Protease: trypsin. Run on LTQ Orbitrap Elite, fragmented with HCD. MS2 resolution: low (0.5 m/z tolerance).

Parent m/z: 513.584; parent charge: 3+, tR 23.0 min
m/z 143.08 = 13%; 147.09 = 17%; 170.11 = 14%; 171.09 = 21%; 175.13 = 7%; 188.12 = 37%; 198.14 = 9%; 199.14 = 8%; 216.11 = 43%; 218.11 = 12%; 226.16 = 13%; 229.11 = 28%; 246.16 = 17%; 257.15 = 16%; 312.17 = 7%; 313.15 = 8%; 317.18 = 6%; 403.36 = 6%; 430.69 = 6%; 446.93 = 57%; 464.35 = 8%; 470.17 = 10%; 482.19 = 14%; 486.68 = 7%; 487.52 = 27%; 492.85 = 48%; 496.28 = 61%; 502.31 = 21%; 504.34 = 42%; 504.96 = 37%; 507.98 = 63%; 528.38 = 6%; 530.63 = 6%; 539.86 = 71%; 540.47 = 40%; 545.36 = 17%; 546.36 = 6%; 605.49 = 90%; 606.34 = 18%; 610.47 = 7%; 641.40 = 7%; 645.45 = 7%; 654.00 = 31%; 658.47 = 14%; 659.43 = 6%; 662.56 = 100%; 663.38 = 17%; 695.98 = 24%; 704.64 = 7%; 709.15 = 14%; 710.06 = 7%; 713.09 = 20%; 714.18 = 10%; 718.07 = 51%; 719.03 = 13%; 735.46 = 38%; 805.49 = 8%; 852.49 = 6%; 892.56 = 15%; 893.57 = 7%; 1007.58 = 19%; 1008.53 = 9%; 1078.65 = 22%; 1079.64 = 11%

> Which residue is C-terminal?
Lysine, K.

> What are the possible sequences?
NTNMADSFIRQNK - confident, 99%

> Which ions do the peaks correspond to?
y11^2 at 662.56, y10^2 at 605.49, y9^2 at 539.86, precursor-18^3 at 507.98, y7^2 at 446.93, b2 at 216.11, y8^2 at 504.34, a2 at 188.12, y9 at 1078.65, y12^2 at 713.09, y8 at 1007.58, y4 at 545.36, y1 at 147.09, y7 at 892.56, y5 at 658.47, y9 isotope at 1079.64, b2-18 at 198.14, y8 isotope at 1008.53, y6 at 805.49, b3-17 at 313.15, y5-17 at 641.40, b3-18 at 312.17, y7 isotope at 893.57, y6^2 at 403.36, y4 isotope at 546.36, y4-17 at 528.38, y5 isotope at 659.43

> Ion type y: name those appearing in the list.
y1, y4, y5, y6, y7, y8, y9, y10, y11 and y12.